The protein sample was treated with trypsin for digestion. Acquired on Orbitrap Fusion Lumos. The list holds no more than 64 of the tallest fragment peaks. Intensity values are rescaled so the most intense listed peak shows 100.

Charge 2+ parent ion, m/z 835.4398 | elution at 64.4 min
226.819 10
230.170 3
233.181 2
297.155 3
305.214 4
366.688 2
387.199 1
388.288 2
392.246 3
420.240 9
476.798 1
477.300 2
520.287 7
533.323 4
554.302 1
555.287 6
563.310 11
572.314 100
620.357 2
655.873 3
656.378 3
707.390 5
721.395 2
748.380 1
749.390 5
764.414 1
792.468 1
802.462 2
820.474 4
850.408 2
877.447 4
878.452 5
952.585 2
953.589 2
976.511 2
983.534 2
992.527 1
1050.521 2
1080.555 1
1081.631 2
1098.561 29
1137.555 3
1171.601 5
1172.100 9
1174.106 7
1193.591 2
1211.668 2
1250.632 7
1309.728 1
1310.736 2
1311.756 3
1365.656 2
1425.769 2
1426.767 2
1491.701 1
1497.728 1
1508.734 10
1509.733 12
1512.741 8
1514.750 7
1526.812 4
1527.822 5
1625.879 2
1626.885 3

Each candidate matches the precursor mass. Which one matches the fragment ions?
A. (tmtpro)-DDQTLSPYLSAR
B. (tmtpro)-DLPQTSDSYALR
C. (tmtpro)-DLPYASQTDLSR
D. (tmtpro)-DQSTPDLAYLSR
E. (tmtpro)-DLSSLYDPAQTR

E: (tmtpro)-DLSSLYDPAQTR. b and y ions matched: 3 for A, 4 for B, 5 for C, 2 for D and 12 for E.

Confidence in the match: 0.99
Annotation:
m/z 572.314: y(5)+
m/z 850.408: y(7)+
m/z 1050.521: y(9)+
m/z 1137.555: y(10)+
m/z 1250.632: y(11)+
m/z 420.240: b(1)+
m/z 533.323: b(2)+
m/z 620.357: b(3)+
m/z 707.390: b(4)+
m/z 820.474: b(5)+
m/z 983.534: b(6)+
m/z 1098.561: b(7)+
m/z 387.199: y(3)-NH3+
m/z 554.302: y(5)-H2O+
m/z 555.287: y(5)-NH3+
m/z 802.462: b(5)-H2O+
m/z 1080.555: b(7)-H2O+
m/z 392.246: a(1)+
m/z 297.155: int(PAQ)
m/z 305.214: tag ion
Likely interfering peptide: (tmtpro)-SGNWQVTDVEEK(tmtpro)PTFR (3+), giving y(4)+ 520.287, b(3)+ 563.310, b(4)+ 749.390, b(5)+ 877.447, y(5)+ 952.585, b(6)+ 976.511, y(6)+ 1081.631